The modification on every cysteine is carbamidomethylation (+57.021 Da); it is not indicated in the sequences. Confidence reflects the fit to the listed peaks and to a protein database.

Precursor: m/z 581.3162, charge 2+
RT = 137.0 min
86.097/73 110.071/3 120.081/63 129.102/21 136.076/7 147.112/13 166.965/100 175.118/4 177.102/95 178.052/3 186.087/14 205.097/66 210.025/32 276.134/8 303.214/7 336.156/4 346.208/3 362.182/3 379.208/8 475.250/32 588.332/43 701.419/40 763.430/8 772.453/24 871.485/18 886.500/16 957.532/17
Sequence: GFANALIEQAK [very strong, 99%]
Modified residues: none; Molecular formula: C52H84N14O16; Monoisotopic mass: 1160.6190 Da; Explained intensity: 73%; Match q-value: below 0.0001; From protein: Indole-3-glycerol phosphate synthase (trpC, Q88QR6); Residues: 42-52; Protein's organism: Pseudomonas putida; Precursor neutral mass: 1160.618 Da
Fragment matches:
immonium L/I	86.097
immonium F	120.081
y1-H2O	129.102
y1	147.112
a2	177.102
internal AN	186.087
b2	205.097
b3	276.134
y3	346.208
y4	475.250
y5	588.332
y6	701.419
y7	772.453
y8	886.500
y9	957.532

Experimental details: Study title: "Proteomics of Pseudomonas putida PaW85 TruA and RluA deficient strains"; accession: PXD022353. The sample was prepared from Pseudomonas putida KT2440. The sample: strain: PaW85 (KT2440 isogenic); material: whole cells; genotype: truA deletion; medium: M9 glucose + casamino acids; time: mid-log phase. Proteins were proteolysed with trypsin. The instrument was LTQ Orbitrap XL.